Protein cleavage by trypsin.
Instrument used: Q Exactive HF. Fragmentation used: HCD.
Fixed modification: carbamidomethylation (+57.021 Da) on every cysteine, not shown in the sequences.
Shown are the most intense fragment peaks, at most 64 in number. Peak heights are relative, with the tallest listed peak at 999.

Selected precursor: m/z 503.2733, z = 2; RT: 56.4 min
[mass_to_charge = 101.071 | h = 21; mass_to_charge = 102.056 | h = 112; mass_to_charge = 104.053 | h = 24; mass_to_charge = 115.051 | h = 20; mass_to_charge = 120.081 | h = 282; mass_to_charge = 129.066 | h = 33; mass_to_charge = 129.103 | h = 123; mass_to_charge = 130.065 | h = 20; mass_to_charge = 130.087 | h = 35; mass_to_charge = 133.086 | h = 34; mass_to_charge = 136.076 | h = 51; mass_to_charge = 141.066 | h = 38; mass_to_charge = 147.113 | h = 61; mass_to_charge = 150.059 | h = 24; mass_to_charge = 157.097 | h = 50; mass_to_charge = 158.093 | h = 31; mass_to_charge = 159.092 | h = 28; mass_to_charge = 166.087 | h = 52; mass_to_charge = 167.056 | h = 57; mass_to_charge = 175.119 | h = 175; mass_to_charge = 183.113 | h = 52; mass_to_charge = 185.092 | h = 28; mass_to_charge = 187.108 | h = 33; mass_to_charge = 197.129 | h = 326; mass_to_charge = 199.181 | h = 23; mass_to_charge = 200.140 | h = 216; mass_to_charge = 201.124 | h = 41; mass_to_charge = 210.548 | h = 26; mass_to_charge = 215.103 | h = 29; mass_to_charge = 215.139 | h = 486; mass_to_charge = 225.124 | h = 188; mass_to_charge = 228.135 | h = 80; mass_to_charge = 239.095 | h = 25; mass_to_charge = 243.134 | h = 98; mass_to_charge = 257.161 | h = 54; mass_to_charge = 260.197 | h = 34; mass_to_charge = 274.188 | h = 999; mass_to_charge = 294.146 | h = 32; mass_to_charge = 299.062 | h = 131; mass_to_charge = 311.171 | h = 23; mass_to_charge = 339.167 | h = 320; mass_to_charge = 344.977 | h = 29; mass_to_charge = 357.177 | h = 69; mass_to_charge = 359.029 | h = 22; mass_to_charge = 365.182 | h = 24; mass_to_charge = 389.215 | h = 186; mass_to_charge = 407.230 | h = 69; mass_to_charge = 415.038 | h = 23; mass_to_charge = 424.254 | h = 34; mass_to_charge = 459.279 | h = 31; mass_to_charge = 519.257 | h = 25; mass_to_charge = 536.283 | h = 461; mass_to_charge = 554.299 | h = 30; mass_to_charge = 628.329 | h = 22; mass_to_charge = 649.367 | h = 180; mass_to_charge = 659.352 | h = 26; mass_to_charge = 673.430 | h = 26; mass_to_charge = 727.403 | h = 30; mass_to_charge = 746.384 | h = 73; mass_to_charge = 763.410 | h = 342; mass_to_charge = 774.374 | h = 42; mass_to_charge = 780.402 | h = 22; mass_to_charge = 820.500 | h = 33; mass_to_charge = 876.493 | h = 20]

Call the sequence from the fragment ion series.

From precursor m/z 503.2733 and charge 2+, the neutral mass comes to 1004.532 Da.

Reading from the C-terminal end, the y series starts at water plus a proton (19.018):
y1 175.119: +156.101 = R
y2 274.188: +99.069 = V
y3 389.215: +115.027 = D
y4 536.283: +147.068 = F
y5 649.367: +113.084 = L/I
y6 763.410: +114.043 = N
y7 876.493: +113.083 = L/I
Subtract the last y ion from the whole peptide (MH+): 129.05 = E

The b series is read from the N-terminus and starts from a proton (1.007):
b2 243.134: +242.127 = perhaps E + L/I, or K + N (order unknown)
b3 357.177: +114.043 = N

The peptide in the match is ELNIFDVR, at 1004.529 Da by calculation. The steps do not tell L from I, so the letters chosen there are not shown by the ladders.

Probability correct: 0.99
Labelled peaks:
  102.056 a_1
  120.081 F immonium
  158.093 y_1-NH3
  175.119 y_1
  187.108 DV-CO internal
  200.140 LN-CO internal
  215.103 DV internal
  215.139 a_2
  225.124 b_2-H2O
  228.135 LN internal
  243.134 b_2
  257.161 y_2-NH3
  274.188 y_2
  339.167 b_3-H2O
  357.177 b_3
  389.215 y_3
  519.257 y_4-NH3
  536.283 y_4
  649.367 y_5
  746.384 y_6-NH3
  763.410 y_6
  876.493 y_7